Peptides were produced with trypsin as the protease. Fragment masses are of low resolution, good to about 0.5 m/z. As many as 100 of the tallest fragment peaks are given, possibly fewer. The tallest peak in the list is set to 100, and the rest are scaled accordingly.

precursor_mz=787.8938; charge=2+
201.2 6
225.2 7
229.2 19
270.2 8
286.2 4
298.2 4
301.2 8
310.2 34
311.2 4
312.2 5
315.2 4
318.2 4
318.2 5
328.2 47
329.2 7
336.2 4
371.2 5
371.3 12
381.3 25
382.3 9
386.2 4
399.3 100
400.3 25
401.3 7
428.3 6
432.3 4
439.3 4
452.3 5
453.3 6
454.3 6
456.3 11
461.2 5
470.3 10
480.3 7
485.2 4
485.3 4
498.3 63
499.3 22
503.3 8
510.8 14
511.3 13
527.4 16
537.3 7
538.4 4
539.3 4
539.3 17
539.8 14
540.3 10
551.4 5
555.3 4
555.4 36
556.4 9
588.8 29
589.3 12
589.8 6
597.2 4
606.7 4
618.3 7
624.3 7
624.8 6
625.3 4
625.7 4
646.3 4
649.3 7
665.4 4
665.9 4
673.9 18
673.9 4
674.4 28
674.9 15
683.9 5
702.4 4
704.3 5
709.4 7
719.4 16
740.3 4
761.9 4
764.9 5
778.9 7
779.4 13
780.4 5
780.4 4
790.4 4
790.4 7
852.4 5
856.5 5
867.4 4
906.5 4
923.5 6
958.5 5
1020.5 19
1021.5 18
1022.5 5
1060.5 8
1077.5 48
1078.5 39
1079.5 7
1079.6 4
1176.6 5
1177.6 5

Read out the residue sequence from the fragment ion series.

The precursor has m/z 787.8938 and charge 2+, which gives a neutral mass of 1573.773 Da.

y ladder, read from the C-terminal end, beginning with water plus a proton (19.018):
y 318.2: +299.2 = a gap that could be L/I + W
y 432.3: +114.1 = N
y 503.3: +71.0 = A
y 618.3: +115.0 = D
y 719.4: +101.1 = T
y 923.5: +204.1 = a gap that could be F + G, or G + M(+15.99)
y 1020.5: +97.0 = P
y 1077.5: +57.0 = G
y 1176.6: +99.1 = V
From the final y ion to the full peptide (MH+): 398.2 = residues not identified by this step

b series, N-terminal residue first, counted from a proton (1.007):
b2 229.2: +228.2 = a gap that could be D + L/I, or E + V, or M + P, or N + N
b3 328.2: +99.0 = V
b4 399.3: +71.1 = A
b5 498.3: +99.0 = V
b6 555.4: +57.1 = G
b8 709.4: +154.0 = a gap that could be G + P
b9 856.5: +147.1 = F

b 709.4 plus y 923.5 differs from the neutral mass plus two protons by 57.1 = G

Together the steps give [gap 228.2]VAVGPGFTDAN[gap 299.2], with each open stretch written as its mass.

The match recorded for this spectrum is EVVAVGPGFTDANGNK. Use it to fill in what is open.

Gap 228.2 -> EV (228.111)
Gap 299.2 -> GNK (299.159)
The peptide's calculated mass is 1573.774 Da.

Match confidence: high
Peak annotations: b4 at 399.3, b5 at 498.3, y11 at 1077.5, b3 at 328.2, y11 iso1 at 1078.5, b6 at 555.4, b3-18 at 310.2, y12^2 at 588.8, b4-18 at 381.3, b4 iso1 at 400.3, b5 iso1 at 499.3, y10 at 1020.5, b2 at 229.2, y14^2 at 673.9, y11^2 at 539.3, a6 at 527.4, y7 at 719.4, y10^2 at 510.8, a4 at 371.3, a5 at 470.3, b4-18 iso1 at 382.3, b6 iso1 at 556.4, y11-17 at 1060.5, y5 at 503.3, y3-17 at 301.2, b6-18 at 537.3, y6 at 618.3, b8 at 709.4, b5-18 at 480.3, a2 at 201.2, y9 at 923.5, y3 at 318.2, y12 at 1176.6, b9 at 856.5, y12 iso1 at 1177.6, y4 at 432.3, y7-17 at 702.4, y5-18 at 485.3, y9-17 at 906.5